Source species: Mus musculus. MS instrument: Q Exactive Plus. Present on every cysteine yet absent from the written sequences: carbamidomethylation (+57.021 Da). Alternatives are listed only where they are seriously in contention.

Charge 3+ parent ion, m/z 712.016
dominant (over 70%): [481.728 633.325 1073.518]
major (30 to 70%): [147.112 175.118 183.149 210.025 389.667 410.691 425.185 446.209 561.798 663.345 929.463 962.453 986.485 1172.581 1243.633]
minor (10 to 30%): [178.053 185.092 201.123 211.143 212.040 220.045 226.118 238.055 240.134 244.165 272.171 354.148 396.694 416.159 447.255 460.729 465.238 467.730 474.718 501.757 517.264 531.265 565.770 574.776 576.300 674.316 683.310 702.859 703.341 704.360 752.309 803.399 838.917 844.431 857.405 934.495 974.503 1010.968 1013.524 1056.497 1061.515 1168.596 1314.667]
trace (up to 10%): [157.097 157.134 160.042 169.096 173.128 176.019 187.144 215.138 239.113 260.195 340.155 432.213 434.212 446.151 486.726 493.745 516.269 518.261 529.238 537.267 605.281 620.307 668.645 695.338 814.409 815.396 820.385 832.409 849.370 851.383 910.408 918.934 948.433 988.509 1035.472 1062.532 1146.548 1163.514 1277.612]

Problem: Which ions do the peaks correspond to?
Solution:
- 147.112: y1
- 447.255: y4
- 576.300: y5
- 704.360: y6
- 832.409: y7
- 929.463: y8
- 465.238: y8++
- 986.485: y9
- 493.745: y9++
- 1073.518: y10
- 537.267: y10++
- 1172.581: y11
- 1243.633: y12
- 1314.667: y13
- 803.399: y16++
- 838.917: y17++
- 918.934: y18++
- 1010.968: y20++
- 674.316: y20+++
- 211.143: b2
- 529.238: b5
- 683.310: b7
- 820.385: b8
- 410.691: b8++
- 446.209: b9++
- 962.453: b10
- 481.728: b10++
- 1061.515: b11
- 531.265: b11++
- 574.776: b12++
- 814.409: y7-H2O
- 815.396: y7-NH3
- 1056.497: y10-NH3
- 910.408: y18-NH3++
- 565.770: b12-H2O++
- 183.149: a2
- 157.097: PS-CO internal
- 169.096: AP internal
- 185.092: PS internal
- 226.118: PQ internal
- 416.159: PSCA internal
- 434.212: PGHAA internal
- 1062.532: b11 iso1

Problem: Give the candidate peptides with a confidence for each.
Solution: LPSCAPGHAAVSGPQQENSVK, probability 0.99